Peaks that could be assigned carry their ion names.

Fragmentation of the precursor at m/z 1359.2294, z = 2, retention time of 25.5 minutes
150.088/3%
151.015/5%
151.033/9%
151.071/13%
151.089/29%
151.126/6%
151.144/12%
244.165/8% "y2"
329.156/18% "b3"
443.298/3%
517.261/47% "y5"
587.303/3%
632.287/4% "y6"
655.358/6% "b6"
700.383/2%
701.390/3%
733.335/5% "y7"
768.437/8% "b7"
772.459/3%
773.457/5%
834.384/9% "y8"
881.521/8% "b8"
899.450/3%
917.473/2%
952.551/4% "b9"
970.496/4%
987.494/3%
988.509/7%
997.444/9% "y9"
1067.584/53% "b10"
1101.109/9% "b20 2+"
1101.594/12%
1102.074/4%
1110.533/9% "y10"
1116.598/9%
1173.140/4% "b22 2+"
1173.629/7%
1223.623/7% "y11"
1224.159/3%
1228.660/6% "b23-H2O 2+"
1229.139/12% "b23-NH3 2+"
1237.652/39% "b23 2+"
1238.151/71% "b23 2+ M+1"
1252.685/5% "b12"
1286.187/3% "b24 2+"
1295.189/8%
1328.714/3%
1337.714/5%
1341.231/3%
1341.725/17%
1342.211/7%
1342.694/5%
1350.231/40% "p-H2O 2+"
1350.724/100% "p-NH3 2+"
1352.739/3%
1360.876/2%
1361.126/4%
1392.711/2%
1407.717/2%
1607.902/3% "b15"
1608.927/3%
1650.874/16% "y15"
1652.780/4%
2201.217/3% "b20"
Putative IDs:
  RGDNLVIIADGKNKILYTTDGSEPK (0.99)
Modified residues: none | Calculated monoisotopic mass: 2716.4396 Da | Mass error: +1.7 ppm | Matched intensity: 70% | Neutral mass: 2716.444 Da

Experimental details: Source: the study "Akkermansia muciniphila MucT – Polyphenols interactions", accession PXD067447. The sample was sourced from Akkermansia muciniphila ATCC BAA-835. Sample conditions: strain: MucT (ATCC BAA-835); material: cells; medium: basal medium; treatment: vehicle control; time: 21 h. Enzyme used for proteolysis: trypsin. Fragmentation: HCD; instrument: Orbitrap Exploris 480.